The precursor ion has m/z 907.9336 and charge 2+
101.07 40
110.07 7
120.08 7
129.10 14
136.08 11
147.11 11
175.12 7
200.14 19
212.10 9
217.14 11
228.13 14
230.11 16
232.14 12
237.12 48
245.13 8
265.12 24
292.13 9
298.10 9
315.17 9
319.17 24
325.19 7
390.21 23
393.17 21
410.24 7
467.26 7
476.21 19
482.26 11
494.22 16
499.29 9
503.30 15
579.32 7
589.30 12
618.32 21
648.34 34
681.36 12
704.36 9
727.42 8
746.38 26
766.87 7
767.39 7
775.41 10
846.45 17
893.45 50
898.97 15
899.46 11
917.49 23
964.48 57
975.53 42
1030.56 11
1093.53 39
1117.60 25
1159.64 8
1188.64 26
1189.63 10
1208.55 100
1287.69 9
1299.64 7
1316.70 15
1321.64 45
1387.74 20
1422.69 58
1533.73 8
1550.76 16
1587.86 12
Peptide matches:
* TYQTLDEAFQDLASGR	99%
Modifications: none
Formula: C78H119N21O29
Calculated monoisotopic mass: 1813.8483 Da
Share of listed intensity explained: 61%
Backbone bonds with an ion: 14 of 15
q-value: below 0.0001
Observed mass: 1813.853 Da
Stretches of unproven order: T1-Y2
Assignments:
101.07 40 Imm-Q
110.07 7 n/a
120.08 7 Imm-F
129.10 14 n/a
136.08 11 Imm-Y
147.11 11 n/a
175.12 7 y1
200.14 19 n/a
212.10 9 int(QT-H2O)
217.14 11 n/a
228.13 14 n/a
230.11 16 int(QT)
232.14 12 y2
237.12 48 a2
245.13 8 n/a
265.12 24 b2
292.13 9 int(YQ)
298.10 9 n/a
315.17 9 n/a
319.17 24 y3
325.19 7 n/a
390.21 23 y4
393.17 21 b3
410.24 7 n/a
467.26 7 n/a
476.21 19 b4-H2O
482.26 11 n/a
494.22 16 b4
499.29 9 n/a
503.30 15 y5
579.32 7 n/a
589.30 12 b5-H2O
618.32 21 y6
648.34 34 n/a
681.36 12 n/a
704.36 9 n/a
727.42 8 n/a
746.38 26 y7
766.87 7 y14-H2O²⁺
767.39 7 n/a
775.41 10 n/a
846.45 17 n/a
893.45 50 y8
898.97 15 n/a
899.46 11 n/a
917.49 23 n/a
964.48 57 y9
975.53 42 n/a
1030.56 11 n/a
1093.53 39 y10
1117.60 25 n/a
1159.64 8 n/a
1188.64 26 n/a
1189.63 10 n/a
1208.55 100 y11
1287.69 9 n/a
1299.64 7 n/a
1316.70 15 n/a
1321.64 45 y12
1387.74 20 n/a
1422.69 58 y13
1533.73 8 y14-NH3
1550.76 16 y14
1587.86 12 n/a
Further peaks fit a co-eluting peptide: QVSLAQASLAAAVQQMAK (2+), giving 147.11 is y1, 228.13 is b2, 315.17 is b3, 499.29 is b5, 775.41 is y7, 846.45 is y8, 917.49 is y9, 1030.56 is y10, 1117.60 is y11, 1188.64 is y12, 1316.70 is y13, 1387.74 is y14, 1587.86 is y16

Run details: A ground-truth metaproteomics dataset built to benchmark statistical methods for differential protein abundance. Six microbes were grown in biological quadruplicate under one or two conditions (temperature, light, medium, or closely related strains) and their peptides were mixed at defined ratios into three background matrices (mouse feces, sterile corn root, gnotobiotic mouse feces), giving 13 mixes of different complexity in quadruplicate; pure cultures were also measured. Proteins were cut into peptides with trypsin. The fragmentation method was HCD, and the measurements were made on Orbitrap Exploris 480.